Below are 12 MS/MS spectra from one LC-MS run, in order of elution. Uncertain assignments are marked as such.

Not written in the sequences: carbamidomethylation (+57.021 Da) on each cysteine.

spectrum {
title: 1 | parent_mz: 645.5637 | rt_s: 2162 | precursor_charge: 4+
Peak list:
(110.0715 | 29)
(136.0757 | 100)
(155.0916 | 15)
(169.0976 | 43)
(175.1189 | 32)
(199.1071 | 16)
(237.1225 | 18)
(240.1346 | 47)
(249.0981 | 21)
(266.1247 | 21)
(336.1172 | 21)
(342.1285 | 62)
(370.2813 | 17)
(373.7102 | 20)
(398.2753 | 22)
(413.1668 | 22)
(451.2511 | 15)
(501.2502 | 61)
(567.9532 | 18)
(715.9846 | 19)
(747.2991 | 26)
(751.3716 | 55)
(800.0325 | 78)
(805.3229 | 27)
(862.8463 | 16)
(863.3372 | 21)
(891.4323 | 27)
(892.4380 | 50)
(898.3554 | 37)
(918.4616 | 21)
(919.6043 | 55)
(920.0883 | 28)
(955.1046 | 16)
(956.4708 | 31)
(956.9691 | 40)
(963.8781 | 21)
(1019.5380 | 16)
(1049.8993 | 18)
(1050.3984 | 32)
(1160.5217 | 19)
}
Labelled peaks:
175.1189	y(1) +R
373.7102	y(6)++
918.4616	y(8) +GD
956.4708	y(17)++
266.1247	b(2) +HQ
249.0981	b(2)-NH3
110.0715	H immonium
136.0757	Y immonium
956.9691	y(17)++ M+1
Match: HQGVM(ox)VGMGQK(me2)DSYVGDEAQSK(me2)R (prob. 0.30); or anything else (prob. 0.70)
Observed mass: 2578.226 Da

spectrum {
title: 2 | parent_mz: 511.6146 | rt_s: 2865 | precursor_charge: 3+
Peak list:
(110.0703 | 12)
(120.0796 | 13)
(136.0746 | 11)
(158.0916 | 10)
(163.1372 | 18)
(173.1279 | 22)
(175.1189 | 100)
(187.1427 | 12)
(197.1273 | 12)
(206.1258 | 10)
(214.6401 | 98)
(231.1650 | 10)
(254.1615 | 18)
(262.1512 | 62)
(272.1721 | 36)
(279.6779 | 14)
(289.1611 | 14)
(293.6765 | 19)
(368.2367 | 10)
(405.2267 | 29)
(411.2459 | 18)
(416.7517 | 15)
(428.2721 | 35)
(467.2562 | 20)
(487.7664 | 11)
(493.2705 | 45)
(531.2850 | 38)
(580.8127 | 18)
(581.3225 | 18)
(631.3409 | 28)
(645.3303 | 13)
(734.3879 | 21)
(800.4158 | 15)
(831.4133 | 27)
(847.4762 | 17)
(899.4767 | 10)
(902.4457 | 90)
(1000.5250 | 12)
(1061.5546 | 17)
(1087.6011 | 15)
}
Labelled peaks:
175.1189	y(1) +R
262.1512	y(2) +S
487.7664	y(8)++
1061.5546	y(9) +S
531.2850	y(9)++
580.8127	y(10)++ +V
631.3409	y(11)++ +T
1000.5250	b(10)
158.0916	y(1)-NH3
Match: GTITVSAQELK(me2)DSR (prob. 0.85); or anything else (prob. 0.15)
Precursor mass error: +0.9 ppm | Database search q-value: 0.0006 | Observed mass: 1531.822 Da

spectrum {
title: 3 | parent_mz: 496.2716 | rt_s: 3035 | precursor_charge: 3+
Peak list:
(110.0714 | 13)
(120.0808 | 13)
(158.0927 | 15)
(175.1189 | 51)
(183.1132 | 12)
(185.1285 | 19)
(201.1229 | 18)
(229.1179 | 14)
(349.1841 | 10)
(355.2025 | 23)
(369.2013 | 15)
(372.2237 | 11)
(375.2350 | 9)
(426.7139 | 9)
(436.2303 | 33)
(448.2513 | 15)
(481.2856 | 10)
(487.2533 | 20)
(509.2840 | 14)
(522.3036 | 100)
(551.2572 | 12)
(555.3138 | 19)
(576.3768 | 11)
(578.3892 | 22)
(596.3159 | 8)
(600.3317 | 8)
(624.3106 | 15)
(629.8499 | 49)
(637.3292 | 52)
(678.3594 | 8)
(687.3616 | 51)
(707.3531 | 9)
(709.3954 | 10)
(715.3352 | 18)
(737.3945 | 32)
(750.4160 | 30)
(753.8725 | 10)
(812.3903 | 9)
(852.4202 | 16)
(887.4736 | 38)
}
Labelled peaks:
175.1189	y(1) +R
375.2350	y(3) +SL
522.3036	y(4) +F
637.3292	y(5) +D
750.4160	y(6) +I
887.4736	y(7) +H
629.8499	y(10)++ +SQK(me2)
687.3616	y(11)++ +D
229.1179	b(2) +LD
600.3317	b(5) +SQK(me2)
737.3945	b(6) +H
369.2013	b(6)++
158.0927	y(1)-NH3
678.3594	y(11)-H2O++
201.1229	a(2)
709.3954	a(6)
372.2237	int(SQK(me2))
487.2533	int(DSQK(me2))
509.2840	int(SQK(me2)H)
110.0714	H immonium
120.0808	F immonium
Match: LDSQK(me2)HIDFSLR (prob. 0.85); or anything else (prob. 0.15)
Precursor mass error: -0.7 ppm | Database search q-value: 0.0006 | Observed mass: 1485.793 Da

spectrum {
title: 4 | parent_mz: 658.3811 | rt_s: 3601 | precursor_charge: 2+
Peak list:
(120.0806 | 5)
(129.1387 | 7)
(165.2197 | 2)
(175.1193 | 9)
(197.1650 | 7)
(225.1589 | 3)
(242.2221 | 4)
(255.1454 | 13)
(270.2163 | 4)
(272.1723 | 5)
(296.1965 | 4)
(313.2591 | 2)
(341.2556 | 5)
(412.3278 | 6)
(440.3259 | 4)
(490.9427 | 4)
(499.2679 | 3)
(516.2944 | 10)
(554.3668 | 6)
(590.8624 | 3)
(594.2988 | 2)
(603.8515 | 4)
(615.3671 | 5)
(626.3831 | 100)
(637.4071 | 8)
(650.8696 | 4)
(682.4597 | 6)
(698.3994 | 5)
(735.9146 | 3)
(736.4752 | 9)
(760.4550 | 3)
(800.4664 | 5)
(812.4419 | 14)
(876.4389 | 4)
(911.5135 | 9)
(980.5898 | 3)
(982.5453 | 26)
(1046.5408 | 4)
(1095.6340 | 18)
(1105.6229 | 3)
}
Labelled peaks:
175.1193	y(1) +R
272.1723	y(2) +P
516.2944	y(4) +PF
615.3671	y(5) +V
876.4389	y(7) +NM(ox)
1046.5408	y(9) +AV
270.2163	b(2) +(me2)-KL
341.2556	b(3) +A
440.3259	b(4) +V
554.3668	b(5) +N
800.4664	b(7) +M(ox)V
255.1454	y(2)-NH3
499.2679	y(4)-NH3
698.3994	y(6)-CH4SO
812.4419	y(7)-CH4SO
911.5135	y(8)-CH4SO
982.5453	y(9)-CH4SO
1095.6340	y(10)-CH4SO
637.4071	b(6)-CH4SO
736.4752	b(7)-CH4SO
980.5898	b(9)-CH4SO
129.1387	a(1)
242.2221	a(2)
313.2591	a(3)
412.3278	a(4)
626.3831	p-CH4SO++
120.0806	F immonium
Match: (me2)-KLAVNM(ox)VPFPR (prob. 0.65); or K(me2)LAVNM(ox)VPFPR (prob. 0.20)
The fragments leave the site open.
Observed mass: 1314.748 Da

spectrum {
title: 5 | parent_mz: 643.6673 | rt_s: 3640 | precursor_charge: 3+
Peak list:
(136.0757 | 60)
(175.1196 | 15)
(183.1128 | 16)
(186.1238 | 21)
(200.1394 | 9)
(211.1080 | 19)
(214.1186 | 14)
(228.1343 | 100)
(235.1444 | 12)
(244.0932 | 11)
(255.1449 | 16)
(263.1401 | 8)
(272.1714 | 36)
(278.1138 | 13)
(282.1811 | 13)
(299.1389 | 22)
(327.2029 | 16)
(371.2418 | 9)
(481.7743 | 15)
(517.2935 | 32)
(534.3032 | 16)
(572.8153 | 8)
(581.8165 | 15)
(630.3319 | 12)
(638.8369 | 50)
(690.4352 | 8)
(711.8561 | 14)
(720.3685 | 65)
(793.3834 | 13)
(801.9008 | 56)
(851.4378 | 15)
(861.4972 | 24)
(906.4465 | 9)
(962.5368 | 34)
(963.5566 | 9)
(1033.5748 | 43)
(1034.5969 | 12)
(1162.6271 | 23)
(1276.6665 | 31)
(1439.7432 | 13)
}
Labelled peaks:
175.1196	y(1) +R
272.1714	y(2) +P
371.2418	y(3) +V
186.1238	y(3)++
534.3032	y(4) +Y
690.4352	y(5) +K(me2)
861.4972	y(7) +GN
962.5368	y(8) +T
481.7743	y(8)++
1033.5748	y(9) +A
517.2935	y(9)++
1162.6271	y(10) +E
581.8165	y(10)++
1276.6665	y(11) +N
638.8369	y(11)++
1439.7432	y(12) +Y
720.3685	y(12)++
801.9008	y(13)++ +Y
851.4378	y(14)++ +V
228.1343	b(2) +IN
327.2029	b(3) +V
255.1449	y(2)-NH3
572.8153	y(10)-H2O++
630.3319	y(11)-NH3++
711.8561	y(12)-NH3++
793.3834	y(13)-NH3++
211.1080	b(2)-NH3
200.1394	a(2)
214.1186	int(NV)
235.1444	int(VY-CO)
244.0932	int(NE)
263.1401	int(VY)
278.1138	int(YN)
136.0757	Y immonium
Match: INVYYNEATGNK(me2)YVPR (prob. 0.90)
Precursor mass error: +0.4 ppm | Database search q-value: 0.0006 | Observed mass: 1927.980 Da

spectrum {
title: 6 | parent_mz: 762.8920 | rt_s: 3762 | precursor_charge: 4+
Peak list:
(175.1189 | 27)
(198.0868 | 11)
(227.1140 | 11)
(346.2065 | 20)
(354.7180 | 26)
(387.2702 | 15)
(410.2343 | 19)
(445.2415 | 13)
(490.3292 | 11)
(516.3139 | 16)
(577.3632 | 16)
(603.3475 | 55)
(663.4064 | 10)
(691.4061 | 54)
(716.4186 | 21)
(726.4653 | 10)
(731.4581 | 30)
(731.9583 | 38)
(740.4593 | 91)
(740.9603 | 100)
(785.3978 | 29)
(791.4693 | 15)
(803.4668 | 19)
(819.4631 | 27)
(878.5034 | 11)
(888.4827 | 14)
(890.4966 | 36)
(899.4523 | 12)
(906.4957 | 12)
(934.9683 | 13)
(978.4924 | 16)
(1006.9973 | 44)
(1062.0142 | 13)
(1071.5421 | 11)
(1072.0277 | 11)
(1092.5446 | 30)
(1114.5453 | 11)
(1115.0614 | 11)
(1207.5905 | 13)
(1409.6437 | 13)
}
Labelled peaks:
175.1189	y(1) +R
819.4631	y(7)
410.2343	y(7)++
906.4957	y(8) +S
978.4924	b(17)++
1071.5421	b(19)++ +VS
1115.0614	b(20)++ +S
888.4827	y(8)-H2O
445.2415	y(8)-NH3++
Match: M(ox)VEARLAHQVMVRGVDFVSSAHVSHLR via the M+1 peak (prob. 0.15); or MVEARLAHQVM(ox)VRGVDFVSSAHVSHLR via the M+1 peak (prob. 0.10); or anything else (prob. 0.75)
The fragments leave the site open.
Observed mass: 3047.539 Da (M+1 peak)

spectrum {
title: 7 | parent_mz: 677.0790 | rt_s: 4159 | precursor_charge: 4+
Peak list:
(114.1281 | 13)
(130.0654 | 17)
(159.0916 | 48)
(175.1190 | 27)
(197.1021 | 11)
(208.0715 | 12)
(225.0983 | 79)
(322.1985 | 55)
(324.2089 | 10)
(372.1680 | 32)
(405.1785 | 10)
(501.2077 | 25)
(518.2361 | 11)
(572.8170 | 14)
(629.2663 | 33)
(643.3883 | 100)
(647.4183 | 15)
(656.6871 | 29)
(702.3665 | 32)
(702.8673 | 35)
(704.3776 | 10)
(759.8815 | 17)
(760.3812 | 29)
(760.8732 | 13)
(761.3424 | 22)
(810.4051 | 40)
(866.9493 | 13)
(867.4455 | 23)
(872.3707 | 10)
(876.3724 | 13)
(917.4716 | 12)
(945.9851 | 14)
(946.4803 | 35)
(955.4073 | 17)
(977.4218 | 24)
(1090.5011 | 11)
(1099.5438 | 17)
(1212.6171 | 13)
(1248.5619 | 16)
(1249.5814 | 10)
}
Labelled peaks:
175.1190	y(1) +R
643.3883	y(5)
322.1985	y(5)++
572.8170	y(9)++
702.3665	y(11)++ +CV
759.8815	y(12)++ +D
810.4051	y(13)++ +T
866.9493	y(14)++ +L
917.4716	y(15)++ +T
945.9851	y(16)++ +G
225.0983	b(2) +SH
372.1680	b(3) +F
501.2077	b(4) +E
629.2663	b(5) +Q
872.3707	b(7) +WG
955.4073	b(8)-H2O
197.1021	a(2)
405.1785	int(FEQ)
159.0916	W immonium
702.8673	y(11)++ M+1
760.3812	y(12)++ M+1
867.4455	y(14)++ M+1
Match: SHFEQWGTLTDCVVMRDPNTK(me2)R (prob. 0.85); or anything else (prob. 0.15)
Precursor mass error: +0.7 ppm | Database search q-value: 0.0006 | Observed mass: 2704.287 Da

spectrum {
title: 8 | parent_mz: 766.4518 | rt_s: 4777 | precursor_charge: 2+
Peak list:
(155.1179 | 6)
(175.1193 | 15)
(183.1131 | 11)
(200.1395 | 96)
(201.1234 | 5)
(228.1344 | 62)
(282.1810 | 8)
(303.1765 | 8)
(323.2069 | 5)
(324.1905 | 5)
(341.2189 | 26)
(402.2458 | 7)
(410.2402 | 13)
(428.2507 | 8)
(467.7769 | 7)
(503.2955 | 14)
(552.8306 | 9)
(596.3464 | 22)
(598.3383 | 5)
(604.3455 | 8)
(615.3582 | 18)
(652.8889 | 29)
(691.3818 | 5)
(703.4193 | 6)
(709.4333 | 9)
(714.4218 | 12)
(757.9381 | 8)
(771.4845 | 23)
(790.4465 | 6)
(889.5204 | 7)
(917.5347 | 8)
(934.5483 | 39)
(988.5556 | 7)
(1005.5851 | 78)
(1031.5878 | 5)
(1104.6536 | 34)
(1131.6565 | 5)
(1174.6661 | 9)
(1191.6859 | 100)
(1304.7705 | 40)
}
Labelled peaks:
175.1193	y(1) +R
303.1765	y(3) +GA
402.2458	y(4) +V
615.3582	y(6) +NV
771.4845	y(7) +K(me2)
934.5483	y(8) +Y
467.7769	y(8)++
1005.5851	y(9) +A
503.2955	y(9)++
1104.6536	y(10) +V
552.8306	y(10)++
1191.6859	y(11) +S
596.3464	y(11)++
1304.7705	y(12) +L
652.8889	y(12)++
709.4333	y(13)++ +L
228.1344	b(2) +NL
341.2189	b(3) +L
428.2507	b(4) +S
1031.5878	b(9)
988.5556	y(9)-NH3
1174.6661	y(11)-NH3
323.2069	b(3)-H2O
324.1905	b(3)-NH3
410.2402	b(4)-H2O
200.1395	a(2)
757.9381	p-NH3++
183.1131	int(LS-H2O)
201.1234	int(LS)
Match: NLLSVAYK(me2)NVVGAR (prob. 0.90)
Precursor mass error: +0.5 ppm | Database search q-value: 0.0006 | Observed mass: 1530.889 Da

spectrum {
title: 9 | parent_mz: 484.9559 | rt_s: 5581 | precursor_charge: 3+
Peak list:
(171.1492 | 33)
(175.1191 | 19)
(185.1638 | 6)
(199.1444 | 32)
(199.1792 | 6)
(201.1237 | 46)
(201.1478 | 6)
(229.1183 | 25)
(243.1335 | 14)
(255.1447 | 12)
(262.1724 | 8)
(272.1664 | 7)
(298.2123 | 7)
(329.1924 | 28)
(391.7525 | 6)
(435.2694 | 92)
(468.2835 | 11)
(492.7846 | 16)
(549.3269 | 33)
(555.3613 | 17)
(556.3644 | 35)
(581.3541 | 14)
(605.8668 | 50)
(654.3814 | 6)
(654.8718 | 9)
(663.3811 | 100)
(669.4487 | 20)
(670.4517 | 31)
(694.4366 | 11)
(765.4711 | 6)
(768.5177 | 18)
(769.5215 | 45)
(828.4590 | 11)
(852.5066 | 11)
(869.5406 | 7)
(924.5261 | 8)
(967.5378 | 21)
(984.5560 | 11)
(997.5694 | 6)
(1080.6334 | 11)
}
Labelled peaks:
175.1191	y(1) +R
869.5406	y(8)
435.2694	y(8)++
984.5560	y(9) +D
492.7846	y(9)++
549.3269	y(10)++ +L
605.8668	y(11)++ +I
663.3811	y(12)++ +D
243.1335	b(2) +(me2)-VD
852.5066	y(8)-NH3
967.5378	y(9)-NH3
1080.6334	y(10)-NH3
654.3814	y(12)-H2O++
654.8718	y(12)-NH3++
201.1237	int(DI-CO)
229.1183	int(DI)
298.2123	int(ALL)
Match: (me2)-VDILDPALLRSGR (prob. 0.90)
Precursor mass error: -0.1 ppm | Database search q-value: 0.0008 | Observed mass: 1451.846 Da

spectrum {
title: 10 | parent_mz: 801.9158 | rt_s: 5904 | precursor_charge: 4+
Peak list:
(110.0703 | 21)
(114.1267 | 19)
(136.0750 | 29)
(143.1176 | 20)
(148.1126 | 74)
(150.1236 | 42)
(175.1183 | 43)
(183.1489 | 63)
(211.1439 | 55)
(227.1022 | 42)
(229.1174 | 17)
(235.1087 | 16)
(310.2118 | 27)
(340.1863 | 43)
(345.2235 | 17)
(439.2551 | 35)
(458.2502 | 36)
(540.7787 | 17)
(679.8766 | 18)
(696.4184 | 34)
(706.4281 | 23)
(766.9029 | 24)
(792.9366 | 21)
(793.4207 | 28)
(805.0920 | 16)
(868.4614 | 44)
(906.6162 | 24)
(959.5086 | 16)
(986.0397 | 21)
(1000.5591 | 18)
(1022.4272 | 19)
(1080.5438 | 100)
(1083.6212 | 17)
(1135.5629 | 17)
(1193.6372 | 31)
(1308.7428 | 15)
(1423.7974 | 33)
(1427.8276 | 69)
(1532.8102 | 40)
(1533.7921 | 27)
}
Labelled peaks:
175.1183	y(1) +R
696.4184	y(5)
868.4614	y(7) +GD
1080.5438	y(9) +PD
540.7787	y(9)++
1193.6372	y(10) +L
1532.8102	y(13) +PEI
766.9029	y(13)++
986.0397	y(17)++
235.1087	b(2) +YA
1022.4272	b(9)
793.4207	y(6)-H2O
310.2118	int(IVP)
340.1863	int(PEI)
439.2551	int(PIVE)
110.0703	H immonium
136.0750	Y immonium
Match: YASICQQNGIVPIVEPEILPDGDHDLK(me2)R (prob. 0.35); or anything else (prob. 0.65)
Observed mass: 3203.634 Da

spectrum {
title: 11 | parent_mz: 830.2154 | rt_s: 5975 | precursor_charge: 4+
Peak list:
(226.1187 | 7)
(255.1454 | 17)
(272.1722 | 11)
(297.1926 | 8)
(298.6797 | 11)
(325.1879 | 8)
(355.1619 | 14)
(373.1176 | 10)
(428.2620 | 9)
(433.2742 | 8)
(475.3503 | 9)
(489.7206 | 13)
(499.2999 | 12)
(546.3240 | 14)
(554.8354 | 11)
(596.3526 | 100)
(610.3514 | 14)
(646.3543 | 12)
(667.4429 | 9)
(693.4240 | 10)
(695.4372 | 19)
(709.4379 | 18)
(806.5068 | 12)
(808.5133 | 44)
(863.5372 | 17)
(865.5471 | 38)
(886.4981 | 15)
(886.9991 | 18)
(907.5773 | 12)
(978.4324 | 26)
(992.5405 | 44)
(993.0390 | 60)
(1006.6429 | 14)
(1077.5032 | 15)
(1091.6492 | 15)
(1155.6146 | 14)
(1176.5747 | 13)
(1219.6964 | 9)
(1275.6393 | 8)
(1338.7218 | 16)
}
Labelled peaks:
272.1722	y(2) +PR
428.2620	y(4) +GV
499.2999	y(5) +A
596.3526	y(6) +P
298.6797	y(6)++
709.4379	y(7) +I
808.5133	y(8) +V
907.5773	y(9) +V
1006.6429	y(10) +V
1338.7218	y(13) +GCD
886.4981	y(16)++ +CLK(me2+4)
992.5405	y(18)++ +PD
255.1454	y(2)-NH3
226.1187	int(PAG)
325.1879	int(PAGV)
355.1619	int(PEQ)
373.1176	int(PDC)
646.3543	int(PDCLK(me2+4))
886.9991	y(16)++ M+1
993.0390	y(18)++ M+1
Match: (me2+4)-ANVK(me2+4)GYLGPEQLPDCLK(me2+4)GCDVVVIPAGVPR (prob. 0.40); or anything else (prob. 0.60)
Observed mass: 3316.832 Da

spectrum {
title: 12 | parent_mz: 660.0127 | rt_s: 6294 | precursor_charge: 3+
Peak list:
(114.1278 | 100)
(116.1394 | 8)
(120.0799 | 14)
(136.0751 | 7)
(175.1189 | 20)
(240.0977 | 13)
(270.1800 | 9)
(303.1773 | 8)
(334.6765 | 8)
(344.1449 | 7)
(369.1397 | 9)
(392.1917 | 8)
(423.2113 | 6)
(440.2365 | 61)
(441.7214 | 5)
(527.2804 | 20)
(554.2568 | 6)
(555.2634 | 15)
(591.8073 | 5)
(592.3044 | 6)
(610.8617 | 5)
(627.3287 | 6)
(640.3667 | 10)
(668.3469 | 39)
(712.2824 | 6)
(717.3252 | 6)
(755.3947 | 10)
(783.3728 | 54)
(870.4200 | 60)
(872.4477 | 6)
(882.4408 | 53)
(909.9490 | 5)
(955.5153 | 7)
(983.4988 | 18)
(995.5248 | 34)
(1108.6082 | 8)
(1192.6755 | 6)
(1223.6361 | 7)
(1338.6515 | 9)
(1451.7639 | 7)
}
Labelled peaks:
175.1189	y(1) +R
303.1773	y(2) +Q
440.2365	y(3) +H
555.2634	y(4) +D
668.3469	y(5) +L
334.6765	y(5)++
783.3728	y(6) +D
392.1917	y(6)++
882.4408	y(7) +V
441.7214	y(7)++
995.5248	y(8) +L
1108.6082	y(9) +L
1223.6361	y(10) +D
1338.6515	y(11) +D
270.1800	b(2) +(me2)-LQ
527.2804	b(4) +QE
640.3667	b(5) +L
755.3947	b(6) +D
870.4200	b(7) +D
983.4988	b(8) +L
423.2113	y(3)-NH3
909.9490	y(15)-H2O++
114.1278	a(1)
344.1449	int(LDD)
Match: (me2)-LQQELDDLLVDLDHQR (prob. 0.90)
Precursor mass error: -0.2 ppm | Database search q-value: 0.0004 | Observed mass: 1977.016 Da

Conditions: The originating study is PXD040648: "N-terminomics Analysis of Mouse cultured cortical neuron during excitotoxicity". The analysed material came from Mus musculus. RIPA lysates, acetone precipitation, reduction/alkylation, light/heavy formaldehyde dimethylation, 1:1 mixing, trypsin digestion, polyglycerol-aldehyde negative selection of N-terminal peptides (TAILS), SDB-RPS desalting, fractionation, LC-MS/MS on LTQ-Orbitrap. Sample conditions: strain: C57BL/6; material: primary cortical neurons (embryonic, 7 days in vitro); medium: neurobasal medium with B27; extract: N-terminal peptide enrichment (TAILS); fraction: fraction 2. Enzyme: trypsin. Note that the data were acquired on LTQ Orbitrap with HCD fragmentation.